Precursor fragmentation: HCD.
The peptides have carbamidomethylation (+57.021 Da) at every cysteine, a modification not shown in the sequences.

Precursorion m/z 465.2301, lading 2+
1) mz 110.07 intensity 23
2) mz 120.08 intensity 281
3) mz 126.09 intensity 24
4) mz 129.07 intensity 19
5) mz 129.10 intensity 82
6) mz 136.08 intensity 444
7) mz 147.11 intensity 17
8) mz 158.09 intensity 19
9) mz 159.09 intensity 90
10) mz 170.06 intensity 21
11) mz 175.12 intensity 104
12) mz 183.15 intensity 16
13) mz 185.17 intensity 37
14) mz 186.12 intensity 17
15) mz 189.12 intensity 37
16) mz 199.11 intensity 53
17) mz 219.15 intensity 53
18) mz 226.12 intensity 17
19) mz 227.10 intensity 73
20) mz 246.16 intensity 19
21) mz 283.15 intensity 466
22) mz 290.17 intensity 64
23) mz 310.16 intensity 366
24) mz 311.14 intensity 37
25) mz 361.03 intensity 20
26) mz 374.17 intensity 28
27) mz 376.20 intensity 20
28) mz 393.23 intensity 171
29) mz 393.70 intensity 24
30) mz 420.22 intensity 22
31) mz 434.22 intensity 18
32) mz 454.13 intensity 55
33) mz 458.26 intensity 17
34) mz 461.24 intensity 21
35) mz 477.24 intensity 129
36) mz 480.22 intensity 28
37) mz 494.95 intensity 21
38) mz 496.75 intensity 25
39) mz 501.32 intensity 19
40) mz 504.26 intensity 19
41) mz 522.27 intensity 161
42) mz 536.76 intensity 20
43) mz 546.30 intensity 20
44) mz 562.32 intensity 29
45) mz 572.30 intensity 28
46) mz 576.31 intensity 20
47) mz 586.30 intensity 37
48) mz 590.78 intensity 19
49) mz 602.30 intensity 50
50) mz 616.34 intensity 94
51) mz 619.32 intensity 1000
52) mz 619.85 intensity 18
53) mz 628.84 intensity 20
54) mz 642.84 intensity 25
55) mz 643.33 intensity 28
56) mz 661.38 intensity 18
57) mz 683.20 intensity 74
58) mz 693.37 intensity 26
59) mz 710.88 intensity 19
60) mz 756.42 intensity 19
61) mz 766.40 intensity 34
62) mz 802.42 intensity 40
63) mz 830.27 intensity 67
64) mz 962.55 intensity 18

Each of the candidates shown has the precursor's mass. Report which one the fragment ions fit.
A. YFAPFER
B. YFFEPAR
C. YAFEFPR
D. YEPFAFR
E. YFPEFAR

E, YFPEFAR.

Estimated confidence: high, 99%
Matched peaks: 120.08: immonium F | 136.08: immonium Y | 158.09: y1-NH3+ | 175.12: y1+ | 199.11: int(PE-CO) | 227.10: int(PE) | 246.16: y2+ | 283.15: a2+ | 310.16: y5++ | 311.14: b2+ | 374.17: int(FPE) | 376.20: y3-NH3+ | 393.23: y3+ | 504.26: y4-H2O+ | 522.27: y4+ | 602.30: y5-NH3+ | 619.32: y5+ | 766.40: y6+